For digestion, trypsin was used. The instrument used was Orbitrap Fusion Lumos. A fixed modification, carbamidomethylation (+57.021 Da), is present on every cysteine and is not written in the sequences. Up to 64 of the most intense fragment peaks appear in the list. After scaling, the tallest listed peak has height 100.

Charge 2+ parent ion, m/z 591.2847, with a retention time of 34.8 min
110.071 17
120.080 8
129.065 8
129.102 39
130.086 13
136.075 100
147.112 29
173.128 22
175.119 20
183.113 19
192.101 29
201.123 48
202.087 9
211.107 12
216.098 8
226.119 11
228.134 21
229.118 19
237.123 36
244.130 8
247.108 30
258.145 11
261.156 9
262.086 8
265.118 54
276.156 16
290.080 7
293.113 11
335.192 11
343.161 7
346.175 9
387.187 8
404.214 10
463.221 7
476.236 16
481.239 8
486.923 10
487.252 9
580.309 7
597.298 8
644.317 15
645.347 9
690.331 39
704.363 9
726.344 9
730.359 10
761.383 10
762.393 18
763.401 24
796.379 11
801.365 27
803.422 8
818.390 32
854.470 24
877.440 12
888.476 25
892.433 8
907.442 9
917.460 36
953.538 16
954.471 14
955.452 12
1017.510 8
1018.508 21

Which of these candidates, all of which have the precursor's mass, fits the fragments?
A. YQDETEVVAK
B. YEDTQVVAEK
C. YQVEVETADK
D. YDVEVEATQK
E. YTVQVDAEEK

E fits best.

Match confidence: probable, 90%
Peak annotations: 129.102 [y1-H2O], 130.086 [y1-NH3], 136.075 [imm. Y], 147.112 [y1], 173.128 [int(TV-CO)], 183.113 [int(TV-H2O)], 201.123 [int(TV)], 228.134 [int(VQ)], 237.123 [a2], 247.108 [b2-H2O], 258.145 [y2-H2O], 265.118 [b2], 276.156 [y2], 343.161 [int(QVD)], 346.175 [b3-H2O], 387.187 [y3-H2O], 476.236 [y4], 690.331 [y6], 801.365 [y7-NH3], 818.390 [y7], 917.460 [y8], 1018.508 [y9]